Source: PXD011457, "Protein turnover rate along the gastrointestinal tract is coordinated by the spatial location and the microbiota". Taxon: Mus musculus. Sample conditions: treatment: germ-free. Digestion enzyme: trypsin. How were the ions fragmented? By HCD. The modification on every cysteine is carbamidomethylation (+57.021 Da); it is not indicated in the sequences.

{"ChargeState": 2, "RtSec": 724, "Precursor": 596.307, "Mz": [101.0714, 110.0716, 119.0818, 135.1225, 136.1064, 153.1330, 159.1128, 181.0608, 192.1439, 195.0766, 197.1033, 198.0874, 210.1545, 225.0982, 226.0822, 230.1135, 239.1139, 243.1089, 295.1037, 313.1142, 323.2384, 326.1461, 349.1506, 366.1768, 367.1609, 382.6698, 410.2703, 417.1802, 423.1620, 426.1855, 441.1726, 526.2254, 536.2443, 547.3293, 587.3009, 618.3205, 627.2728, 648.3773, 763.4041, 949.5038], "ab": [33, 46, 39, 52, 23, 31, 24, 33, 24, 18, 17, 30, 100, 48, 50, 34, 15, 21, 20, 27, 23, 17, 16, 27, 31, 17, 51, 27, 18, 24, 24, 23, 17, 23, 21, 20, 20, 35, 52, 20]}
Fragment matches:
mz,ion
153.1330,y1
210.1545,y2
323.2384,y3
410.2703,y4
547.3293,y5
648.3773,y6
763.4041,y7
949.5038,y9
243.1089,b2
135.1225,y1-H2O
136.1064,y1-NH3
192.1439,y2-H2O
225.0982,b2-H2O
226.0822,b2-NH3
313.1142,b3-NH3
526.2254,b5-H2O
627.2728,b6-H2O
382.6698,b7-H2O(2+)
426.1855,b8-H2O(2+)
101.0714,a1
587.3009,prec-H2O(2+)
239.1139,internal-TH
326.1461,internal-THS
441.1726,internal-DTHS
110.0716,immonium H
Sequence: QNSVDTHSIGK(+6), firm
Modifications: a heavy SILAC label on K11
Chemical formula: C42[13C]6H80N16O19
Calculated monoisotopic mass: 1190.5987 Da
Intensity explained: 69%
Species: Mus musculus